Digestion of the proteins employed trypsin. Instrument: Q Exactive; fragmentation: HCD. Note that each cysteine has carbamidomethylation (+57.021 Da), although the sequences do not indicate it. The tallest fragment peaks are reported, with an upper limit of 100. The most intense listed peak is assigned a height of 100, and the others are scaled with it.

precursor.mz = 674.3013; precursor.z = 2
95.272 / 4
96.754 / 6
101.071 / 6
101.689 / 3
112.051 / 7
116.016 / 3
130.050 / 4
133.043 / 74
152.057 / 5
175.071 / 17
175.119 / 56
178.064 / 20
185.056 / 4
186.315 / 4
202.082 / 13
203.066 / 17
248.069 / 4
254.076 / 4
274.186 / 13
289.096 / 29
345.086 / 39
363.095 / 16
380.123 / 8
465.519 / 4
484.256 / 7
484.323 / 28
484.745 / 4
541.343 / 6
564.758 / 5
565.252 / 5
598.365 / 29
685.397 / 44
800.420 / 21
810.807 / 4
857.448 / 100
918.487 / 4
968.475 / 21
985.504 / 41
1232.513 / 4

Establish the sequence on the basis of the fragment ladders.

Precursor (2+) at m/z 674.3013: neutral mass 1346.588 Da.

Here is the y series, read from the C-terminus and starting from water plus a proton (19.018):
y1 175.119: +156.101 = R
y2 274.186: +99.067 = V
y4 484.323: +210.137 = a gap, perhaps L/I + P
y5 541.343: +57.020 = G
y6 598.365: +57.022 = G
y7 685.397: +87.032 = S
y8 800.420: +115.023 = D
y9 857.448: +57.028 = G
y10 985.504: +128.056 = Q
The last y ion falls 362.09 short of MH+, which corresponds to a stretch that the mass alone does not identify

With a proton (1.007) as the starting point, the b ladder from the N-terminus reads:
b2 203.066: +202.059 = a gap, perhaps A + M, or D + S
b3 363.095: +160.029 = C(+57.02)

Sequence with mass gaps: [202.059]CQGDSGG[210.137]VR.

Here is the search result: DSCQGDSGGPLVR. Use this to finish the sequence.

202.059 Da is DS, whose residues add up to 202.059.
210.137 Da is PL, whose residues add up to 210.137.
Whole peptide: calculated 1346.588 Da, measured 1346.588.

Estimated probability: 0.99
Fragment annotation: y1 +R 175.119; y2 +V 274.186; y4 +PL 484.323; y5 +G 541.343; y6 +G 598.365; y7 +S 685.397; y8 +D 800.420; y9 +G 857.448; y10 +Q 985.504; b2 +DS 203.066; b3 +C 363.095; y10-NH3 968.475; y10-H2O++ 484.256; y10-NH3++ 484.745; y11-NH3++ 564.758; b2-H2O 185.056; b3-H2O 345.086; a2 175.071; internal SGG 202.082; internal SC 248.069; internal CQ 289.096; imm. Q 101.071; imm. C(cam) 133.043